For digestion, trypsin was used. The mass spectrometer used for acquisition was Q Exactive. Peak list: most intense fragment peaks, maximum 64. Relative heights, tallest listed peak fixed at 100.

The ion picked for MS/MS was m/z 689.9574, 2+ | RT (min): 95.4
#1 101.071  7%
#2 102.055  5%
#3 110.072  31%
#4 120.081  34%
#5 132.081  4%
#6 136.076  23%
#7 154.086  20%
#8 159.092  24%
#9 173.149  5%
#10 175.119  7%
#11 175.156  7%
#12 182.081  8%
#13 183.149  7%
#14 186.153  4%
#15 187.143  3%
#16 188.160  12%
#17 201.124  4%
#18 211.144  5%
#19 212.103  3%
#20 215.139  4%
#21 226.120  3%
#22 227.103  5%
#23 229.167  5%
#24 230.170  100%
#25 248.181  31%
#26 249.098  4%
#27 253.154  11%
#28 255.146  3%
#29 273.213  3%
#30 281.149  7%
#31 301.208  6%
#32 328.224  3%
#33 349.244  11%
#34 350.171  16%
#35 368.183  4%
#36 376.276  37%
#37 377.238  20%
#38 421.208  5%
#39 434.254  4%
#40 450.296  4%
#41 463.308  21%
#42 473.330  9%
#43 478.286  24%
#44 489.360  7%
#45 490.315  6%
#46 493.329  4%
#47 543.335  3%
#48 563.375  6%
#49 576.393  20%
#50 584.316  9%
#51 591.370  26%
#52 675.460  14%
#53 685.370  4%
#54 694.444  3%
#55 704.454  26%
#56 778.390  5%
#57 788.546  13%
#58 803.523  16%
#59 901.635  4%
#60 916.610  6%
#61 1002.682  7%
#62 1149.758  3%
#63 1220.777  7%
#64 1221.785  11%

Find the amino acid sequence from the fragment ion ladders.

Neutral precursor mass: 1377.900 Da, from m/z 689.9574 at charge 2+.

From the C-terminus, the y series, with water plus one proton (19.018) as its origin:
y1 376.276: +357.258 = K(+229.16)
y2 463.308: +87.032 = S
y3 576.393: +113.085 = L/I
y4 675.460: +99.067 = V
y5 788.546: +113.086 = L/I
y6 901.635: +113.089 = L/I
y7 1002.682: +101.047 = T
End of the y ladder to MH+: 376.23 = F with the terminal +229.16

b ions read from the N-terminal end; the starting point is a proton (1.007):
b1 377.238: +376.231 = F with the terminal +229.16
b2 478.286: +101.048 = T
b3 591.370: +113.084 = L/I
b4 704.454: +113.084 = L/I
b5 803.523: +99.069 = V
b6 916.610: +113.087 = L/I
Spacing between the final b ion and MH+ minus water: 444.29 = a gap, perhaps K(+229.16) + S

The matching sequence is (tmt)-FTILVLSK(tmt), which has a calculated mass of 1377.900 Da. Note that the steps do not separate L from I.

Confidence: 0.99
Assignments:
376.276,y1
463.308,y2
576.393,y3
675.460,y4
788.546,y5
901.635,y6
1002.682,y7
377.238,b1
478.286,b2
591.370,b3
704.454,b4
803.523,b5
916.610,b6
493.329,y7-NH3²⁺
349.244,a1
450.296,a2
563.375,a3
328.224,internal TIL
120.081,immonium F
230.170,cleaved tag